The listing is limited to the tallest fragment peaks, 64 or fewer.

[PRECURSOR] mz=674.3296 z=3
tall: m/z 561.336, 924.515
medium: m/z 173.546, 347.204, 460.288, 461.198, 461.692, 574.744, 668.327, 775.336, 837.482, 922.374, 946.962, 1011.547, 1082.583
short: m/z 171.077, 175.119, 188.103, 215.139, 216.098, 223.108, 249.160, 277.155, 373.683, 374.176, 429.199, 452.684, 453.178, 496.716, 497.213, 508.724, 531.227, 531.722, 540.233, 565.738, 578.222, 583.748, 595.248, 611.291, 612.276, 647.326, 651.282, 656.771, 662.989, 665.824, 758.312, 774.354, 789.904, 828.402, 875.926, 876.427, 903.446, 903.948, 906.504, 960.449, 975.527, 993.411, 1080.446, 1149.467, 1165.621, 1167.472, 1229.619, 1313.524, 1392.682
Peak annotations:
y1: 175.119
a2: 188.103
int(LT): 215.139
b2: 216.098
int(YL-CO): 249.160
int(YL): 277.155
y3: 347.204
y4: 460.288
b7-H2O++: 461.198
b7-NH3++: 461.692
b8-H2O++: 496.716
b8-NH3++: 497.213
b9-H2O++: 540.233
y5: 561.336
b10-H2O++: 583.748
b5-H2O: 611.291
b5-NH3: 612.276
parent-H2O+++: 668.327
b6-H2O: 774.354
b6-NH3: 775.336
y7: 837.482
y15++: 903.446
y15++ isotope: 903.948
y8-H2O: 906.504
b7-NH3: 922.374
y8: 924.515
y16++: 946.962
b8-NH3: 993.411
y9: 1011.547
b9-NH3: 1080.446
y10: 1082.583
y11-CH4SO: 1165.621
b10-NH3: 1167.472
y11: 1229.619
y12: 1392.682
Peptide: QSNNK(cam)YM(ox)ASSYLTLTAR (confidence 70%); other (confidence 30%)

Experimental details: The sample material stems from Mus musculus. Experimental condition: material: macrophage protein extract; treatment: LPS stimulation overnight; dose: 500 ng/ml LPS; extract: immunoprecipitation with biotinylated monoclonal antibody. The digest was prepared with trypsin. Note that the data were acquired on Orbitrap Fusion Lumos with HCD fragmentation.